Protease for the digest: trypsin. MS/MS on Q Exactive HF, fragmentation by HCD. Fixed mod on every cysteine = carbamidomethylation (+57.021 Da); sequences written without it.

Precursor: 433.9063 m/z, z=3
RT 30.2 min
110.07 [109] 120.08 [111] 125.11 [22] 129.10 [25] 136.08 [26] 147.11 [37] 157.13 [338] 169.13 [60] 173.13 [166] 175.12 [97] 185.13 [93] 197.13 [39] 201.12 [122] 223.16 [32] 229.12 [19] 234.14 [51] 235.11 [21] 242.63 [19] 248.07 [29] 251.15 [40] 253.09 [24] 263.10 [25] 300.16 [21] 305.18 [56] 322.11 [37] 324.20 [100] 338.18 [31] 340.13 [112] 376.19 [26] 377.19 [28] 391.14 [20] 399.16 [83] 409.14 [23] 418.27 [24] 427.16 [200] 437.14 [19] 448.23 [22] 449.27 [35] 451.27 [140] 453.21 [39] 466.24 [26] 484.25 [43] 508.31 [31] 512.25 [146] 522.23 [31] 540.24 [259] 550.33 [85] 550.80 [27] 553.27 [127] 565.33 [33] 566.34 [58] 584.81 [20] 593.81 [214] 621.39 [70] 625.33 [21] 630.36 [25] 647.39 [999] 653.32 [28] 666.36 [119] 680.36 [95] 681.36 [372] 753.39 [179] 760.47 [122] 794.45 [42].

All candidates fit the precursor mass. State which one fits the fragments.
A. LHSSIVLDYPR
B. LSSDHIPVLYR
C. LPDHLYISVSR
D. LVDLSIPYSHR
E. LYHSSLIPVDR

B fits best. Matches (b and y ions) = 4 for A, 12 for B, 2 for C, 2 for D and 2 for E.

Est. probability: 99%
Peak labels: 647.39 y5; 540.24 b5; 593.81 y10(2+); 427.16 int SSDH; 173.13 a2; 512.25 a5; 451.27 y3; 201.12 b2; 760.47 y6; 340.13 int SDH; 110.07 Imm-H; 324.20 y5(2+); 175.12 y1; 550.33 y4; 169.13 int PV-CO; 251.15 int HI; 453.21 int SDHI; 197.13 int PV; 322.11 int SDH-H2O; 449.27 y7(2+); 223.16 int HI-CO; 338.18 y2; 522.23 b5-H2O; 653.32 b6; 136.08 Imm-Y; 630.36 y5-NH3; 253.09 int DH; 625.33 a6; 584.81 y10-H2O(2+)